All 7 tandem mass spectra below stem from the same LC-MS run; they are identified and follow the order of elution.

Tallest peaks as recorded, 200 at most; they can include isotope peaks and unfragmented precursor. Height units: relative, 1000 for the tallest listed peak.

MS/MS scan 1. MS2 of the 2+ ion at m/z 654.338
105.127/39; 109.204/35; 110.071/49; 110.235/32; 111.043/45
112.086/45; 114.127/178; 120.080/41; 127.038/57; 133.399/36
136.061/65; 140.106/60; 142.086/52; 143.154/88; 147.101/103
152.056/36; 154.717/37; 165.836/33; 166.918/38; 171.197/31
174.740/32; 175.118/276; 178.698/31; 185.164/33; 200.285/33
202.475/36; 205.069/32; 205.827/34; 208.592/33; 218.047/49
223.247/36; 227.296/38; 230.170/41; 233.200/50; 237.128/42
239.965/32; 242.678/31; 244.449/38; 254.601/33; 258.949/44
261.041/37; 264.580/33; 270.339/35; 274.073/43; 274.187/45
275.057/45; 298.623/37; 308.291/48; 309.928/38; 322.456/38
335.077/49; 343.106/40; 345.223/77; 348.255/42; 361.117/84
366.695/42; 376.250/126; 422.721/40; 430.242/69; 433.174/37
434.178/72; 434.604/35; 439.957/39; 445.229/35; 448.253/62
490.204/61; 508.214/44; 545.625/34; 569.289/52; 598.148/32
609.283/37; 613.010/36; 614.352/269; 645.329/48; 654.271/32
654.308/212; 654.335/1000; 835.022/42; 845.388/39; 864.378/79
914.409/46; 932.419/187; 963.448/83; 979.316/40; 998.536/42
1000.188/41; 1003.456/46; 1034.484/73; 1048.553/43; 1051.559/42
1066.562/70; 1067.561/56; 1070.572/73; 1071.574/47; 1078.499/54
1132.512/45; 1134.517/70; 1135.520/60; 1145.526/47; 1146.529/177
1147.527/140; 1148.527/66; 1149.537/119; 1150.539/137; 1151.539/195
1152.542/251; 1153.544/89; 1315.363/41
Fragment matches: 175.118 -> y1 +R; 274.187 -> y2 +V; 345.223 -> y3 +A; 845.388 -> y7; 932.419 -> y8 +S; 376.250 -> b1 +[TMTpro]-A; 864.378 -> b5; 963.448 -> b6 +V; 1034.484 -> b7 +A; 914.409 -> y8-H2O; 348.255 -> a1; 645.329 -> precursor-H2O^2+; 654.335 -> precursor^2+; 112.086 -> imm R-NH3
Peptide matches: {"[TMTpro]-ASTY[Phospho]GVAVR": 0.99}
Modified residues: a TMTpro tag on the N-terminus and phosphorylation on Y4
Matched intensity: 28%
Bond coverage: 6 of 8
Measured neutral mass: 1306.661 Da

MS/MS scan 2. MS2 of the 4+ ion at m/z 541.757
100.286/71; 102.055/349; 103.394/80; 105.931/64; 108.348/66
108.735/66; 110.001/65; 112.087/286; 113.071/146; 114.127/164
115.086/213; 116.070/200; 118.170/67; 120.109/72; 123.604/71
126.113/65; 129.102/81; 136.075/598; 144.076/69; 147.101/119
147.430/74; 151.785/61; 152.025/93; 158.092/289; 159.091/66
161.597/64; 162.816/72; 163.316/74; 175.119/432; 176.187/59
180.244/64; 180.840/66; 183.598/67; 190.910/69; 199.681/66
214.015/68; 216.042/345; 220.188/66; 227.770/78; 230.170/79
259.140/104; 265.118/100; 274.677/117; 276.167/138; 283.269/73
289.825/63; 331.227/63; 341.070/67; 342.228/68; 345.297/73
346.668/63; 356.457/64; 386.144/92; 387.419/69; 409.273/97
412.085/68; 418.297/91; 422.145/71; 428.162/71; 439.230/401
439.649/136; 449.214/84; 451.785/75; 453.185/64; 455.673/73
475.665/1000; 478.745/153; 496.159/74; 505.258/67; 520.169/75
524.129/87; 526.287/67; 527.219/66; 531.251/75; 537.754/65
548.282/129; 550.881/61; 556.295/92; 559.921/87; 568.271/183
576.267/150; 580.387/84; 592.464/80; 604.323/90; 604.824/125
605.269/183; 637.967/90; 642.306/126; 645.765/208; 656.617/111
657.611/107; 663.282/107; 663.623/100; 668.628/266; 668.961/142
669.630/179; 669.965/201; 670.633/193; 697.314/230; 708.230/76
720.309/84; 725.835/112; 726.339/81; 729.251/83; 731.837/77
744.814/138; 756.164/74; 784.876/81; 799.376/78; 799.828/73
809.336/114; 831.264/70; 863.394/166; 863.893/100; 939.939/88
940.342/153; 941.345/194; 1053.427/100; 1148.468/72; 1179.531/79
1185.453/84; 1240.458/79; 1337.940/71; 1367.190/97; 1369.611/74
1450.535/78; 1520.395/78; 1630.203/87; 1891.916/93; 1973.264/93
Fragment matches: 175.119 -> y1 +R; 276.167 -> y2 +T; 439.230 -> y3 +Y; 568.271 -> y4 +E; 697.314 -> y5 +E; 940.342 -> y6 +Y[Phospho]; 1053.427 -> y7 +L; 527.219 -> y7^2+; 605.269 -> y8^2+ +R; 274.677 -> b2^2+ +[TMTpro]-SR; 556.295 -> b6^2+; 863.394 -> b10^2+; 158.092 -> y1-NH3; 259.140 -> y2-NH3; 799.828 -> y11-H2O^2+; 604.323 -> b7-NH3^2+; 725.835 -> b8-NH3^2+; 449.214 -> internal REY; 548.282 -> internal YDRL; 102.055 -> imm E; 112.087 -> imm R-NH3; 136.075 -> imm Y; 216.042 -> imm Y(ph); 604.824 -> b7-NH3^2+ 13C; 726.339 -> b8-NH3^2+ 13C; 863.893 -> b10^2+ 13C
Peptide matches: {"[TMTpro]-SREYDRLY[Phospho]EEYTR": 0.99}
Modified residues: a TMTpro tag on the N-terminus and phosphorylation on Y8
Matched intensity: 32%
Bond coverage: 9 of 12
Measured neutral mass: 2162.999 Da

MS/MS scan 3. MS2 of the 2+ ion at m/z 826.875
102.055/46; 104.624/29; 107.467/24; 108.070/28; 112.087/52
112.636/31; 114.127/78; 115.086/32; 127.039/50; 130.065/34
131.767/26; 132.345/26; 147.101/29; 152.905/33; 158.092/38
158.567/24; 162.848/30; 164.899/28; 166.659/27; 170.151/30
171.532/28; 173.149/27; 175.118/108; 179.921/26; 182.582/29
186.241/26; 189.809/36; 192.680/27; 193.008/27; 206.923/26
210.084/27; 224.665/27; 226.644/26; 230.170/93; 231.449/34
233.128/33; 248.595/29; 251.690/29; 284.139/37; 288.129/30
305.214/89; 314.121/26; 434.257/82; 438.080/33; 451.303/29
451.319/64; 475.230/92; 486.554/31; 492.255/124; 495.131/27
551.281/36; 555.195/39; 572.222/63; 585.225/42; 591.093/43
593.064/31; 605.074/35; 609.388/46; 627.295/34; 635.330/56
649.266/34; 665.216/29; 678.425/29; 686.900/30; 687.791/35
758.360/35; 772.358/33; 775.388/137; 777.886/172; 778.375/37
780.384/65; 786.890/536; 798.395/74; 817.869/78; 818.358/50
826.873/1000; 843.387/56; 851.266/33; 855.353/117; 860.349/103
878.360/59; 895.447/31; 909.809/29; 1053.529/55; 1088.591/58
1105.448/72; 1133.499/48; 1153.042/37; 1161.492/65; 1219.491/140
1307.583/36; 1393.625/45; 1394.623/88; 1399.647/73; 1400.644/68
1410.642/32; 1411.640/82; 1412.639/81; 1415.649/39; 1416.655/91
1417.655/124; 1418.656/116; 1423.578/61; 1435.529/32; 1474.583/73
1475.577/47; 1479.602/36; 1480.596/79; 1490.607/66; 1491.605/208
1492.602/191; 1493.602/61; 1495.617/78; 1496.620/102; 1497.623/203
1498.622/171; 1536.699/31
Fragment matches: 175.118 -> y1 +R; 492.255 -> y4 +PYG; 775.388 -> y6 +PW; 1105.448 -> y8 +SY[Phospho]; 1219.491 -> y9 +N; 434.257 -> b1 +[TMTpro]-E; 635.330 -> b3 +NS; 878.360 -> b4 +Y[Phospho]; 1161.492 -> b6 +PW; 158.092 -> y1-NH3; 475.230 -> y4-NH3; 758.360 -> y6-NH3; 860.349 -> b4-H2O; 1133.499 -> a6; 777.886 -> precursor-H3PO4^2+; 817.869 -> precursor-H2O^2+; 818.358 -> precursor-NH3^2+; 826.873 -> precursor^2+; 102.055 -> imm E; 112.087 -> imm R-NH3; 305.214 -> whole tag
Peptide matches: {"[TMTpro]-ENSY[Phospho]PWPYGR": 0.90, "[TMTpro]-ENSYPWPY[Phospho]GR": 0.05}
The site of the modification is ambiguous.
Modified residues: a TMTpro tag on the N-terminus and phosphorylation on Y4
Matched intensity: 33%
Bond coverage: 6 of 9
Measured neutral mass: 1651.735 Da

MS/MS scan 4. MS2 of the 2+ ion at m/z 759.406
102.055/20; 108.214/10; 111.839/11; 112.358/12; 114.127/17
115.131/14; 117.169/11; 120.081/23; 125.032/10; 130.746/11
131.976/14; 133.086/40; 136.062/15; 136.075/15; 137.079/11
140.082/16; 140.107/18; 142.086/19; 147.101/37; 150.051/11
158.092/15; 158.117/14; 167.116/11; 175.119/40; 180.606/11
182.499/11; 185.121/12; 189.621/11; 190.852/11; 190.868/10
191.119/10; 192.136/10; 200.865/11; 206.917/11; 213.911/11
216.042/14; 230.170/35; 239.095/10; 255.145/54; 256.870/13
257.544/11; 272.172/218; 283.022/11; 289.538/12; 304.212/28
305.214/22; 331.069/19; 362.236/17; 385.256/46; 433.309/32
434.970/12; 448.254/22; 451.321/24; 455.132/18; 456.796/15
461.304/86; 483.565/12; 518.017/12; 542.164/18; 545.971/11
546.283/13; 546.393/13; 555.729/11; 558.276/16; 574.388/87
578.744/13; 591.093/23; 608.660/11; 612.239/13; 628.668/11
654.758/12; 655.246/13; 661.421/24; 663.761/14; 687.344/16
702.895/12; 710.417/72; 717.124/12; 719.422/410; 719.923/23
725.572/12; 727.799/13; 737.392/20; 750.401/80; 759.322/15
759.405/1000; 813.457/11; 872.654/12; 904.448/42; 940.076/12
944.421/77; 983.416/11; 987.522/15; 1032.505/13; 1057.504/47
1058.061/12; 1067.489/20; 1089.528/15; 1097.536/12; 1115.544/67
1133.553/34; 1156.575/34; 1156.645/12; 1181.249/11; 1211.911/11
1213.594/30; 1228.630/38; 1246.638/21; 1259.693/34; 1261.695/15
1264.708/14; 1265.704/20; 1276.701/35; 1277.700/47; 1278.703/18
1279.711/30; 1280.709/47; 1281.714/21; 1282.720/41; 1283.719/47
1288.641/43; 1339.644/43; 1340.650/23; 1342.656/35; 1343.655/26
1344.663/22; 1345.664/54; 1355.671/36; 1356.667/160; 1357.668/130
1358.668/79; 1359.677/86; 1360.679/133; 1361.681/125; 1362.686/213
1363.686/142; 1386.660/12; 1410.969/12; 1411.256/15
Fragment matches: 175.119 -> y1 +R; 272.172 -> y2 +P; 385.256 -> y3 +L; 944.421 -> y7; 1057.504 -> y8 +I; 1156.575 -> y9 +V; 362.236 -> b1 +[TMTpro]-G; 461.304 -> b2 +V; 574.388 -> b3 +I; 661.421 -> b4 +S; 904.448 -> b5 +Y[Phospho]; 1032.505 -> b6 +Q; 1133.553 -> b7 +T; 1246.638 -> b8 +L; 158.092 -> y1-NH3; 255.145 -> y2-NH3; 1115.544 -> b7-H2O; 1228.630 -> b8-H2O; 433.309 -> a2; 546.393 -> a3; 710.417 -> precursor-H3PO4^2+; 750.401 -> precursor-H2O^2+; 759.405 -> precursor^2+; 136.075 -> imm Y; 216.042 -> imm Y(ph); 305.214 -> whole tag
Peptide matches: {"[TMTpro]-GVISY[Phospho]QTLPR": 0.99}
Modified residues: a TMTpro tag on the N-terminus and phosphorylation on Y5
Matched intensity: 40%
Bond coverage: 9 of 9
Measured neutral mass: 1516.797 Da

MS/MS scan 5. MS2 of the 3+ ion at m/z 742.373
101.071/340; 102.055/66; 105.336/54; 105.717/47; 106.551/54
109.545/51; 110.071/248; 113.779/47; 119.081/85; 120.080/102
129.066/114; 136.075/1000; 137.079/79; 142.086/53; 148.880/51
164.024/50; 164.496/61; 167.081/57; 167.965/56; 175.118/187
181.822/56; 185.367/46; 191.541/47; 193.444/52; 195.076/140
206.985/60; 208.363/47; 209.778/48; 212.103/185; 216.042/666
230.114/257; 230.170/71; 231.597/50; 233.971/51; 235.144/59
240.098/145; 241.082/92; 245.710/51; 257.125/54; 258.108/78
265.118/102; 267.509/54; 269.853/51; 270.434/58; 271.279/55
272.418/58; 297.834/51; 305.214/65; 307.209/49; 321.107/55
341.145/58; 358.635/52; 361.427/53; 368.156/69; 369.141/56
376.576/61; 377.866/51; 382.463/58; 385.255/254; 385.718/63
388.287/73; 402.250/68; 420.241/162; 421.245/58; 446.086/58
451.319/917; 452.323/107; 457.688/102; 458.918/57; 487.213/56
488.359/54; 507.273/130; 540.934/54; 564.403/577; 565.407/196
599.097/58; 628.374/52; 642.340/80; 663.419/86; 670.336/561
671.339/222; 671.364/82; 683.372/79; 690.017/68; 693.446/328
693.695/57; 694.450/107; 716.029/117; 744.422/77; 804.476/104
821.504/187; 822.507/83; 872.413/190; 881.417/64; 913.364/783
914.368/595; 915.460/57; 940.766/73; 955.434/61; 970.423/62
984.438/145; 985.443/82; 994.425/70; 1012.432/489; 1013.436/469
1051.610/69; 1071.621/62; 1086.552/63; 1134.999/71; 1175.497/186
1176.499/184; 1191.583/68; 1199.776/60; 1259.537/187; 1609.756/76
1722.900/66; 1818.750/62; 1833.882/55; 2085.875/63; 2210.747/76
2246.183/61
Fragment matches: 451.319 -> y1 +K[TMTpro]; 564.403 -> y2 +L; 693.446 -> y3 +E; 821.504 -> y4 +Q; 420.241 -> b1 +[TMTpro]-D; 507.273 -> b2 +S; 670.336 -> b3 +Y; 913.364 -> b4 +Y[Phospho]; 1012.432 -> b5 +V; 1175.497 -> b6 +Y; 804.476 -> y4-NH3; 402.250 -> y4-H2O^2+; 994.425 -> b5-H2O; 642.340 -> a3; 984.438 -> a5; 212.103 -> internal TQ-H2O; 230.114 -> internal TQ; 240.098 -> internal QE-H2O; 257.125 -> internal QQ; 258.108 -> internal QE; 265.118 -> internal YT; 487.213 -> internal TQQE; 101.071 -> imm Q; 102.055 -> imm E; 136.075 -> imm Y; 216.042 -> imm Y(ph); 305.214 -> whole tag; 137.079 -> imm Y 13C; 421.245 -> b1 13C; 452.323 -> y1 13C; 565.407 -> y2 13C; 671.339 -> b3 13C; 694.450 -> y3 13C; 822.507 -> y4 13C; 914.368 -> b4 13C; 985.443 -> a5 13C; 1013.436 -> b5 13C; 1176.499 -> b6 13C
Peptide matches: {"[TMTpro]-DSYY[Phospho]VYTQQELK[TMTpro]": 0.95}
Modified residues: a TMTpro tag on the N-terminus, phosphorylation on Y4 and a TMTpro tag on K12
Matched intensity: 62%
Bond coverage: 10 of 11
Measured neutral mass: 2224.097 Da

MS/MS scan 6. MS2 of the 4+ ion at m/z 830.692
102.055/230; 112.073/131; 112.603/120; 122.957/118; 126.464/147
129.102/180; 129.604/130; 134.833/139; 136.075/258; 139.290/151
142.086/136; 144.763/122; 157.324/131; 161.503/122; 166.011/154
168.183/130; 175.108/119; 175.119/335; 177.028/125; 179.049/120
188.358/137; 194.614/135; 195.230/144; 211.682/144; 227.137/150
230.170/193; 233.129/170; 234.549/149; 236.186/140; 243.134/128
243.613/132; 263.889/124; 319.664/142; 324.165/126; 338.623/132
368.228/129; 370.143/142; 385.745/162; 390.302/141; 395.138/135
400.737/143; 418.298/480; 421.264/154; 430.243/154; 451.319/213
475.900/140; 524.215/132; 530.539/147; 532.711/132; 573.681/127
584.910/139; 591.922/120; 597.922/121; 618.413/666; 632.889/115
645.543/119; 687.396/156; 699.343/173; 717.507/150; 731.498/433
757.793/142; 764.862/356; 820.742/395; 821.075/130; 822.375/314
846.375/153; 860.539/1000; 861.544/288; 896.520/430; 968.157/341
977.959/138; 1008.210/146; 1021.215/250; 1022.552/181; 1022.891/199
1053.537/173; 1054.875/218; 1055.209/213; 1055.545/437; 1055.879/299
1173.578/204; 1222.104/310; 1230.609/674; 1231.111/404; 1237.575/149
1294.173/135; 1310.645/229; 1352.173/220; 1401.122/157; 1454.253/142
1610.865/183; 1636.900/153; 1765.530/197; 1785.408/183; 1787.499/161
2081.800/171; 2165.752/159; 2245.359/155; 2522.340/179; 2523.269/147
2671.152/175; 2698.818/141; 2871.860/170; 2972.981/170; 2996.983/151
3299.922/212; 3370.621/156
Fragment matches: 175.119 -> y1 +R; 385.745 -> y3^2+ +YK[TMTpro]; 421.264 -> y4^2+ +A; 1310.645 -> y7 +PY[Phospho]E; 699.343 -> y8^2+ +S; 764.862 -> y9^2+ +M; 822.375 -> y10^2+ +D; 1230.609 -> y15^2+; 820.742 -> y15^3+; 968.157 -> y19^3+; 418.298 -> b1 +[TMTpro]-I; 618.413 -> b3 +SI; 731.498 -> b4 +L; 860.539 -> b5 +E; 896.520 -> b11^2+; 1173.578 -> y14-NH3^2+; 1222.104 -> y15-NH3^2+; 390.302 -> a1; 102.055 -> imm E; 136.075 -> imm Y; 821.075 -> y15^3+ 13C; 861.544 -> b5 13C; 1231.111 -> y15^2+ 13C
Peptide matches: {"[TMTpro]-ISILEPETGK[TMTpro]DMSPY[Phospho]EAYK[TMTpro]R": 0.95, "[TMTpro]-ISILEPETGK[TMTpro]DMSPYEAY[Phospho]K[TMTpro]R": 0.05}
The site of the modification is ambiguous.
Modified residues: a TMTpro tag on the N-terminus, a TMTpro tag on K10, phosphorylation on Y15 and a TMTpro tag on K19
Matched intensity: 38%
Bond coverage: 11 of 19
Measured neutral mass: 3318.739 Da

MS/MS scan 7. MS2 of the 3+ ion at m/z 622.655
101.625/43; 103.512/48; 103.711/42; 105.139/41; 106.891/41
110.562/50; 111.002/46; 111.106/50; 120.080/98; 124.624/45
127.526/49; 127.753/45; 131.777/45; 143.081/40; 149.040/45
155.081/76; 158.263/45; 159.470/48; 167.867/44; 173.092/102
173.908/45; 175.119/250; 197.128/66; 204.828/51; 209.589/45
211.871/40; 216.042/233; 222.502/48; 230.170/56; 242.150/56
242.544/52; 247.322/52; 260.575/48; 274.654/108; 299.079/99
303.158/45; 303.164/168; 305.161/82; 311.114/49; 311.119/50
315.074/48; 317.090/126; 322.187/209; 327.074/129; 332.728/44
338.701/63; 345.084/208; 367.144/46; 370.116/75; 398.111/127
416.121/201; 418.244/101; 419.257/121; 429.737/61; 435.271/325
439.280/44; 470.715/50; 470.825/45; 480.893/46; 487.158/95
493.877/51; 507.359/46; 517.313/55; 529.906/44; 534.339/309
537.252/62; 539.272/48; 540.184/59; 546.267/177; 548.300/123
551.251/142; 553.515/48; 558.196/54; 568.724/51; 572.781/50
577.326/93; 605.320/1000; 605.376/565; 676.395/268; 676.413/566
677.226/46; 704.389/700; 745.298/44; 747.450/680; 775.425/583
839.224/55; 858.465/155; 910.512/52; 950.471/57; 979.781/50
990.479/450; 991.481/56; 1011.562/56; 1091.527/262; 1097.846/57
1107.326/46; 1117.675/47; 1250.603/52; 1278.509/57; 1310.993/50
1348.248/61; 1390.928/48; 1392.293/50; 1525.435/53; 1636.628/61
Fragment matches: 175.119 -> y1 +R; 322.187 -> y2 +F; 435.271 -> y3 +L; 534.339 -> y4 +V; 605.376 -> y5 +A; 676.413 -> y6 +A; 747.450 -> y7 +A; 990.479 -> y8 +Y[Phospho]; 1091.527 -> y9 +T; 546.267 -> y9^2+; 419.257 -> b1 +[TMTpro]-N; 548.300 -> b2 +E; 605.320 -> b3 +G; 704.389 -> b4 +V; 775.425 -> b5 +A; 305.161 -> y2-NH3; 418.244 -> y3-NH3; 517.313 -> y4-NH3; 572.781 -> y10-H2O^2+; 858.465 -> b6-H2O; 577.326 -> a3; 676.395 -> a4; 143.081 -> internal AA; 155.081 -> internal AT-H2O; 173.092 -> internal AT; 242.150 -> internal AAV; 315.074 -> internal Y[Phospho]A; 317.090 -> internal TY[Phospho]-CO; 327.074 -> internal TY[Phospho]-H2O; 345.084 -> internal TY[Phospho]; 398.111 -> internal ATY[Phospho]-H2O; 416.121 -> internal ATY[Phospho]; 487.158 -> internal ATY[Phospho]A; 120.080 -> imm F; 216.042 -> imm Y(ph); 991.481 -> y8 13C
Peptide matches: {"[TMTpro]-NEGVATY[Phospho]AAAVLFR": 0.90, "[TMTpro]-NEGVAT[Phospho]YAAAVLFR": 0.10}
The site of the modification is ambiguous.
Modified residues: a TMTpro tag on the N-terminus and phosphorylation on Y7
Matched intensity: 70%
Bond coverage: 13 of 13
Measured neutral mass: 1864.943 Da

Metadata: Species: Homo sapiens. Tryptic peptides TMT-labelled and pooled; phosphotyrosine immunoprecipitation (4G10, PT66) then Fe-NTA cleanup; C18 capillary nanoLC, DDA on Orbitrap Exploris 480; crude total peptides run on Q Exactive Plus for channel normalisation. Sample details: strain: SU.86.86; material: pancreatic cancer cells. Proteolytic enzyme: trypsin. The peptide ions were fragmented by HCD; the mass spectrometer was Orbitrap Exploris 480.